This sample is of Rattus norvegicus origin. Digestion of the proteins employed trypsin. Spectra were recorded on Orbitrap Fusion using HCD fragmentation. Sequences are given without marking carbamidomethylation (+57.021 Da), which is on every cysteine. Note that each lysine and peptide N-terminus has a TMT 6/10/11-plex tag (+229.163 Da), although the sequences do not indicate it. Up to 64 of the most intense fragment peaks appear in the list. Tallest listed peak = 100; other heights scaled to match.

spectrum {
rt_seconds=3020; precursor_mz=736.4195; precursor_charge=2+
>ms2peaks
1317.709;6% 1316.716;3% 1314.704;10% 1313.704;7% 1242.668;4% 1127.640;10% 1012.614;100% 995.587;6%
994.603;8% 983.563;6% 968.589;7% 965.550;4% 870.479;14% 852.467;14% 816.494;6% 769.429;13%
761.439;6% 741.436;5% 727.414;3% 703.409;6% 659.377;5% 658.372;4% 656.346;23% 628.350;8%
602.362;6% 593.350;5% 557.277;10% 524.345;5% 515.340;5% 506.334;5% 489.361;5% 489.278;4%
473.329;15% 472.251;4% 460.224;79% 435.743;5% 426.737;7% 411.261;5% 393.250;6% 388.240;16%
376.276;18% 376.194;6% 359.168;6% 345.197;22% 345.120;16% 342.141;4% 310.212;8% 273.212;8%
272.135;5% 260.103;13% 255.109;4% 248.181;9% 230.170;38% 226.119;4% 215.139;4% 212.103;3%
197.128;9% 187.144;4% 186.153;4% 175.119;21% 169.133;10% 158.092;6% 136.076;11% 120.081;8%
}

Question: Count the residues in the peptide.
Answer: Residues: 11.

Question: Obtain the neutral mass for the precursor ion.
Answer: Computed: 1470.824 Da. Method: (m/z − 1.00728) × 2.

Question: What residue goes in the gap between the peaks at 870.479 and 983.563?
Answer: Gap 113.084: leucine or isoleucine (L/I), residue mass 113.084.

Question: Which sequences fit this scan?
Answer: DDPVLTLLSNR (prob. 0.99)

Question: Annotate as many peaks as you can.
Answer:
y1 175.12
y3 376.19
y4 489.28
y5 602.36
y6 703.41
y7 816.49
y9 1012.61
y10 1127.64
b1 345.20
b2 460.22
b3 557.28
b4 656.35
b5 769.43
b6 870.48
b7 983.56
y1-NH3 158.09
y2-NH3 272.14
y3-NH3 359.17
y4-NH3 472.25
y9-H2O 994.60
y9-NH3 995.59
b6-H2O 852.47
b7-H2O 965.55
a4 628.35
a5 741.44
precursor-H2O^2+ 727.41
internal-PV-CO 169.13
internal-LT-CO 187.14
internal-PV 197.13
internal-LT 215.14
internal-PVL 310.21
internal-PVLT 411.26
internal-PVLTL 524.35
whole tag 230.17

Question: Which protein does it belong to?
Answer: Metal transporter (Cnnm1, A0A8I6G7K3), residues 846 to 856.